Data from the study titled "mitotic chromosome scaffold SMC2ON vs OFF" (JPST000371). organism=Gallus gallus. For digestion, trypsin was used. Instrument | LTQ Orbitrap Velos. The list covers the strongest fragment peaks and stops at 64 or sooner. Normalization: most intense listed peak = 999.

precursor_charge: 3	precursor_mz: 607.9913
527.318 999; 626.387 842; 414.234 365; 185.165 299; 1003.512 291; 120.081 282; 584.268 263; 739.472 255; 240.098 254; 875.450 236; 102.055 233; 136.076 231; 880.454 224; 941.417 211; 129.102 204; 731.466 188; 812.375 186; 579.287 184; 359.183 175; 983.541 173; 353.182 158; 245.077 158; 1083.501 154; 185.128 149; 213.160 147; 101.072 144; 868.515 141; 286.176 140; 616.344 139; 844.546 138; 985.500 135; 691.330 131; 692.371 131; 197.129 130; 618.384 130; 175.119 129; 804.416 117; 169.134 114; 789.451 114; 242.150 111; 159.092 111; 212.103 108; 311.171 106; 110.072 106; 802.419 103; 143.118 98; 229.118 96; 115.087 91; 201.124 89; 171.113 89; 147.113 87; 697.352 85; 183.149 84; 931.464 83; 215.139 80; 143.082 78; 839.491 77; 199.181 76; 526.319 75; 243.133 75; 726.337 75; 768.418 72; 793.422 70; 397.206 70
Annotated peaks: y4 = 527.318 | y5 = 626.387 | y3 = 414.234 | PVNSAD internal = 584.268 | y6 = 739.472 | E immonium = 102.055 | y8 = 983.541 | b11 = 1083.501 | y1 = 185.128 | Q immonium = 101.072 | y7 = 868.515 | y2 = 286.176 | PVN internal = 311.171 | a2 = 115.087 | b2 = 143.082 | b8 = 726.337 | y3-NH3 = 397.206
Proposed peptides:
1. AAPVNSADIDELVLQTR(+10) 0.99
Monoisotopic mass: 1820.9508 Da | Precursor mass error: +0.7 ppm | Explained intensity: 39% | Protein's organism: Gallus gallus | Neutral mass: 1820.952 Da | Order not fixed by the main ion series: P3-D8